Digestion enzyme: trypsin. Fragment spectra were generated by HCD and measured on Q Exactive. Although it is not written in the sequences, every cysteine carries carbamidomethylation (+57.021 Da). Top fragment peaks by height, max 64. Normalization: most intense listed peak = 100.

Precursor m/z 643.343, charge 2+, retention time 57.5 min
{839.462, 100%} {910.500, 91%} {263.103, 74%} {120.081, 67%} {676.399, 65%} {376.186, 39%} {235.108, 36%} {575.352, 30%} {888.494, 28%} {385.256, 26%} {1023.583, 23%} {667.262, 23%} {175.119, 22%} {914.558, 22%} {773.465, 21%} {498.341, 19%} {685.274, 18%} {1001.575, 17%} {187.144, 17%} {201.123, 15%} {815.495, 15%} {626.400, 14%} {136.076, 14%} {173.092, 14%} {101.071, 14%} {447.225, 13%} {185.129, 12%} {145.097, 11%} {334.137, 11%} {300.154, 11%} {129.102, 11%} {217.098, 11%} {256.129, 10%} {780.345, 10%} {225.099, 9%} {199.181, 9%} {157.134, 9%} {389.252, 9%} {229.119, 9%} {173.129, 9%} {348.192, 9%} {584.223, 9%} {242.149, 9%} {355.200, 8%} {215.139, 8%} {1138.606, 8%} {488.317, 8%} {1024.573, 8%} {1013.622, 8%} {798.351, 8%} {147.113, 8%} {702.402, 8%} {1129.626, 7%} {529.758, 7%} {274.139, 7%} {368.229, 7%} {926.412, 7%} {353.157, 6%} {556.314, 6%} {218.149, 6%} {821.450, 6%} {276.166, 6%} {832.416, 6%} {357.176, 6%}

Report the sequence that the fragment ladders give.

Neutral mass 1284.671 Da (precursor m/z 643.343, 2+).

The y ions, taken from the C-terminus, build up from water plus a proton (19.018):
y1 175.119: +156.101 = R
y2 276.166: +101.047 = T
y3 389.252: +113.086 = L/I
y4 488.317: +99.065 = V
y5 575.352: +87.035 = S
y6 676.399: +101.047 = T
y7 839.462: +163.063 = Y
y8 910.500: +71.038 = A
y9 1023.583: +113.083 = L/I
y10 1138.606: +115.023 = D
From the end of the y ladder to the whole peptide (MH+): 147.07 = F

b ladder, read from the N-terminal end, beginning with a proton (1.007):
b2 263.103: +262.096 = a gap consistent with D + F, or M + M
b3 376.186: +113.083 = L/I
b4 447.225: +71.039 = A

The matched peptide is FDIAYTSVLTR, calculated mass 1284.671 Da. Note that the steps do not separate L from I.

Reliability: 99%
Ion assignments: 175.119 [y1]; 276.166 [y2]; 389.252 [y3]; 488.317 [y4]; 575.352 [y5]; 676.399 [y6]; 839.462 [y7]; 910.500 [y8]; 1023.583 [y9]; 1138.606 [y10]; 263.103 [b2]; 376.186 [b3]; 447.225 [b4]; 821.450 [y7-H2O]; 235.108 [a2]; 348.192 [a3]; 157.134 [internal-IA-CO]; 185.129 [internal-IA]; 187.144 [internal-LT-CO]; 201.123 [internal-DI-CO]; 215.139 [internal-LT]; 229.119 [internal-DI]; 300.154 [internal-DIA]; 120.081 [immonium F]; 136.076 [immonium Y]